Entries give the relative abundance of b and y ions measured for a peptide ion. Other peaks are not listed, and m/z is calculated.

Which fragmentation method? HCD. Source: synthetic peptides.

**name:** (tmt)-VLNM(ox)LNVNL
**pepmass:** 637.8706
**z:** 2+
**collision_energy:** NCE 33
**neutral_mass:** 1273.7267
132.102 73 y_1
246.145 514 y_2
329.239 147 b_1
345.213 73 y_3
442.323 220 b_2
459.256 15 y_4
556.366 646 b_3
703.401 999 b_4
816.485 382 b_5
930.528 514 b_6
1029.596 191 b_7

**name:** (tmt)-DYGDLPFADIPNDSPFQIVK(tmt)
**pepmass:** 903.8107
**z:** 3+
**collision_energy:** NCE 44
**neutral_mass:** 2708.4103
345.197 170 b_1
376.276 310 y_1
475.344 240 y_2
508.260 50 b_2
565.282 50 b_3
588.428 130 y_3
680.309 999 b_4
716.487 60 y_4
793.393 330 b_5
863.555 20 y_5
890.446 30 b_6
960.608 70 y_6
1037.514 30 b_7
1047.640 20 y_7
1108.551 20 b_8
1223.578 130 b_9
1373.763 20 y_10

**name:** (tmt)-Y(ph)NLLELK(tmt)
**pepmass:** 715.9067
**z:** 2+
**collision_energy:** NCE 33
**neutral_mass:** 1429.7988
376.276 929 y_1
473.200 380 b_1
489.360 979 y_2
587.243 430 b_2
618.402 759 y_3
700.327 559 b_3
731.486 589 y_4
813.411 709 b_4
844.570 250 y_5
942.453 999 b_5
958.613 350 y_6
1055.538 500 b_6

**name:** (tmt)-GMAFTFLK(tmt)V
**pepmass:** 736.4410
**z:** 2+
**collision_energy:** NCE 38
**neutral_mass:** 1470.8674
287.192 639 b_1
418.232 899 b_2
475.344 889 y_2
489.269 979 b_3
588.428 539 y_3
636.338 879 b_4
677.901 999 b_8²⁺
735.497 490 y_4
737.385 909 b_5
836.544 589 y_5
884.454 929 b_6
983.613 420 y_6
997.538 649 b_7
1054.650 340 y_7
1185.690 130 y_8

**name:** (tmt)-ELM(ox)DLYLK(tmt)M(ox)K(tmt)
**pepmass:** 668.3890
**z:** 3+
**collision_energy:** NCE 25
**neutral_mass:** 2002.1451
359.213 160 b_1
376.276 90 y_1
440.788 70 y_3²⁺
472.297 70 b_2
497.330 80 y_4²⁺
523.311 80 y_2
578.862 80 y_5²⁺
635.404 999 y_6²⁺
692.917 50 y_7²⁺
734.359 569 b_4
740.928 180 b_8²⁺
766.435 50 y_8²⁺
814.446 50 b_9²⁺
822.977 110 y_9²⁺
847.443 80 b_5
880.569 70 y_3
1010.507 50 b_6

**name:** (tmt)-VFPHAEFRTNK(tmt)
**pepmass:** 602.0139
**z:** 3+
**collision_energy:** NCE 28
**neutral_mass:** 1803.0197
329.239 232 b_1
355.713 58 b_4²⁺
376.276 116 y_1
391.232 43 b_5²⁺
447.772 999 y_5²⁺
455.753 87 b_6²⁺
476.307 203 b_2
490.319 43 y_2
512.293 14 y_6²⁺
529.287 29 b_7²⁺
547.811 43 y_7²⁺
591.366 130 y_3
607.338 87 b_8²⁺
616.341 43 y_8²⁺
664.867 261 y_9²⁺
710.419 43 b_4
738.401 246 y_10²⁺
781.456 29 b_5
910.498 174 b_6

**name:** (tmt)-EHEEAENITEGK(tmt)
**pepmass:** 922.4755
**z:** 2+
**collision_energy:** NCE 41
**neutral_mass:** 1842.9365
359.213 999 b_1
376.276 280 y_1
433.297 929 y_2
496.272 709 b_2
562.340 210 y_3
625.314 490 b_3
663.387 380 y_4
754.357 689 b_4
776.472 200 y_5
825.394 340 b_5
890.514 190 y_6
954.437 300 b_6
1068.479 599 b_7
1219.637 170 y_9

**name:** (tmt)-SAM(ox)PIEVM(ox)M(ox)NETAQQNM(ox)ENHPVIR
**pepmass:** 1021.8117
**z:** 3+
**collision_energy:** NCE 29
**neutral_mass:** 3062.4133
175.119 220 y_1
288.203 110 y_2
317.202 50 b_1
387.271 50 y_3
388.239 90 b_2
484.324 999 y_4
506.256 10 y_8²⁺
535.275 350 b_3
563.277 40 y_9²⁺
621.383 250 y_5
627.306 50 y_10²⁺
632.328 10 b_4
691.336 50 y_11²⁺
726.854 60 y_12²⁺
735.426 150 y_6
745.412 260 b_5
777.378 80 y_13²⁺
841.899 40 y_14²⁺
864.469 120 y_7
874.454 370 b_6
898.921 30 y_15²⁺
1011.504 70 y_8
1045.956 20 y_17²⁺
1095.490 10 y_18²⁺
1120.558 160 b_8
1125.547 160 y_9
1253.606 150 y_10
1265.080 20 y_21²⁺
1267.593 40 b_9
1290.555 30 b_20²⁺
1381.636 160 b_10
1445.158 20 b_23²⁺
1452.701 110 y_12
1510.679 30 b_11
1553.749 110 y_13
1611.727 20 b_12
1682.792 60 y_14
1796.834 20 y_15
1810.822 20 b_14

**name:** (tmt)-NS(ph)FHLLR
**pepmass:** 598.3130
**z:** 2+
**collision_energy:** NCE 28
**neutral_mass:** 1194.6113
175.119 999 y_1
288.203 260 y_2
344.213 160 b_1
398.173 160 b_4²⁺
401.287 170 y_3
454.715 130 b_5²⁺
511.211 140 b_2
538.346 200 y_4
685.414 529 y_5
795.339 110 b_4
908.423 120 b_5
1021.507 160 b_6

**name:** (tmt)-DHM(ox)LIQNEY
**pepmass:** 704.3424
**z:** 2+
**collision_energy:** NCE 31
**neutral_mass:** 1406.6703
182.081 50 y_1
311.124 30 y_2
345.197 100 b_1
371.691 999 b_4²⁺
425.167 50 y_3
428.233 320 b_5²⁺
482.256 280 b_2
492.263 350 b_6²⁺
549.284 320 b_7²⁺
553.225 50 y_4
613.805 260 b_8²⁺
629.291 390 b_3
742.376 649 b_4
855.460 719 b_5
983.518 220 b_6
1097.561 50 b_7

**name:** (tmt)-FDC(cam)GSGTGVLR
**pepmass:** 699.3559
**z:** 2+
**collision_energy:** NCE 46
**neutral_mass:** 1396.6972
175.119 999 y_1
288.203 100 y_2
377.239 200 b_1
387.271 40 y_3
444.293 100 y_4
492.266 569 b_2
545.341 40 y_5
602.362 70 y_6
652.296 160 b_3
689.394 30 y_7
709.318 250 b_4
746.416 70 y_8
796.350 160 b_5
853.371 180 b_6
906.446 250 y_9
954.419 100 b_7
1011.440 160 b_8
1021.473 40 y_10
1110.509 10 b_9

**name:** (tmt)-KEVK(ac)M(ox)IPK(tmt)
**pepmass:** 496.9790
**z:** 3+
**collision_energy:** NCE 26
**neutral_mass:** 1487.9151
237.168 120 y_2²⁺
293.710 10 y_3²⁺
367.228 10 y_4²⁺
376.276 50 y_1
378.744 200 b_4²⁺
452.262 470 b_5²⁺
473.328 999 y_2
487.308 60 b_2
508.804 160 b_6²⁺
733.448 70 y_4
756.482 60 b_4
903.517 40 b_5
1016.601 20 b_6